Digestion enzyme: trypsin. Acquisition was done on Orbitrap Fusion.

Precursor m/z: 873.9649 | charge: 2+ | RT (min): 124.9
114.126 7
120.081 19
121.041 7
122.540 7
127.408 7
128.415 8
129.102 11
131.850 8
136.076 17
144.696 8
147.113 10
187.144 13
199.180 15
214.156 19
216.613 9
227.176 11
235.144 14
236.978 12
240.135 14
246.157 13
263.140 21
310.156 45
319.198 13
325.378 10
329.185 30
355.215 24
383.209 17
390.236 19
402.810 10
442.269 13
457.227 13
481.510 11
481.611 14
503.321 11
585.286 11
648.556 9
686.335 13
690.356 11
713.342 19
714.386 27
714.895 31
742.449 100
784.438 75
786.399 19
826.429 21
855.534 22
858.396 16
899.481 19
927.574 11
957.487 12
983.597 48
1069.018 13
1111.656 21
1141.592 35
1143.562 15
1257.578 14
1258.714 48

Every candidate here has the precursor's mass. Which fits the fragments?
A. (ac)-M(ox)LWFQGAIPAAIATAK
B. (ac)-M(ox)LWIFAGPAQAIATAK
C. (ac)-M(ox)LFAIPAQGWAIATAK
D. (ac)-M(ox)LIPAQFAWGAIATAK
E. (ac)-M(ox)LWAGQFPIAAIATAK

(ac)-M(ox)LWFQGAIPAAIATAK, listed as A. Tally of matched b and y ions: 9 for A, 5 for B, 4 for C, 4 for D and 6 for E.

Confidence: confident
Fragment ions: 120.081 -> Imm-F, 129.102 -> y1-18, 147.113 -> y1, 240.135 -> internal PAA, 319.198 -> y3, 390.236 -> y4, 503.321 -> y5, 714.386 -> y14-17^2, 742.449 -> y8, 855.534 -> y9, 983.597 -> y11, 1111.656 -> y12, 1258.714 -> y13